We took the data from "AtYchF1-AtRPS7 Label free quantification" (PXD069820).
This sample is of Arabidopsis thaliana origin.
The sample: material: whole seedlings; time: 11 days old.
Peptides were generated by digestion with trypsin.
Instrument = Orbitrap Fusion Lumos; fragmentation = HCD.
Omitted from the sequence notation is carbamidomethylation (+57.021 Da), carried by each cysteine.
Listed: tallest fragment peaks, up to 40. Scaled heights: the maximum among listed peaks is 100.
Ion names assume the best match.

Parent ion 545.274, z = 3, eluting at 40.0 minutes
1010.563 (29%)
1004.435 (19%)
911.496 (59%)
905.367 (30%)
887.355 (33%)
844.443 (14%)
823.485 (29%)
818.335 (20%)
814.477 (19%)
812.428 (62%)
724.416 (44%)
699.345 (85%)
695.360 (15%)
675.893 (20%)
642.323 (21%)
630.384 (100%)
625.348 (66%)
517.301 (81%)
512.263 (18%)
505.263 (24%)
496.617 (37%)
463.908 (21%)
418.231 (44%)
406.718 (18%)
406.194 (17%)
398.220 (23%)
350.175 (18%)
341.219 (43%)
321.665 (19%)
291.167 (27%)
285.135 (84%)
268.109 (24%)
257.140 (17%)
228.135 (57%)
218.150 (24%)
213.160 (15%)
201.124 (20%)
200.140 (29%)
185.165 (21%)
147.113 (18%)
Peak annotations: 147.113 is y1 +K; 218.150 is y2 +A; 418.231 is y4 +AE; 517.301 is y5 +V; 630.384 is y6 +I; 818.335 is b7; 905.367 is b8 +S; 1004.435 is b9 +V; 200.140 is y2-H2O; 201.124 is y2-NH3; 887.355 is b8-H2O
Possible sequences:
1. DGKTDWDSVIVAEAK, probability 99%
Mods: none; Elemental formula: C71H112N18O26; Calculated mass: 1632.7995 Da; Share of listed intensity explained: 31%; Precursor neutral mass: 1632.800 Da